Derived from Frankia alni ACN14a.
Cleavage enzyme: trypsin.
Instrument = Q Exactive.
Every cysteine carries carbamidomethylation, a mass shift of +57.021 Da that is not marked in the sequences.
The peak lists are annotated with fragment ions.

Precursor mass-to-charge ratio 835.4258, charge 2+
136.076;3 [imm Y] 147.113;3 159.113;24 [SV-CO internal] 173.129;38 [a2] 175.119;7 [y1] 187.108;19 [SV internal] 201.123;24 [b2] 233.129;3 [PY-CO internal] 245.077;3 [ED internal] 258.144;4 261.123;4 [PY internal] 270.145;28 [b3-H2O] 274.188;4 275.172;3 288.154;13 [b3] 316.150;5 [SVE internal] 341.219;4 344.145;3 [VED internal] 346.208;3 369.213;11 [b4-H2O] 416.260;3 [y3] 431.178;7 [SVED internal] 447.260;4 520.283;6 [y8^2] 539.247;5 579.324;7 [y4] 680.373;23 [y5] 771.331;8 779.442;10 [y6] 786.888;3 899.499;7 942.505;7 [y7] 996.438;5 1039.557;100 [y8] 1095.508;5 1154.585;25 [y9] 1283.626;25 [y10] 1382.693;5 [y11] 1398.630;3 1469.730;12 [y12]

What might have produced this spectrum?
SISVEDPYVTYQIR
P(correct): 0.99
Could also be: n/a

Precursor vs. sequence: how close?
Calculated m/z 835.4252 implies an error of +0.7 ppm.

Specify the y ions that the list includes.
y1, y3, y4, y5, y6, y7, y8, y9, y10, y11 and y12.

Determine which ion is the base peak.
Peak at m/z 1039.557, assigned y8: the last 8 residues (PYVTYQIR), charge 1+.

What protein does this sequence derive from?
Aminoglycoside phosphotransferase domain-containing protein (FRAAL0871, Q0RSC5), residues 317 to 330.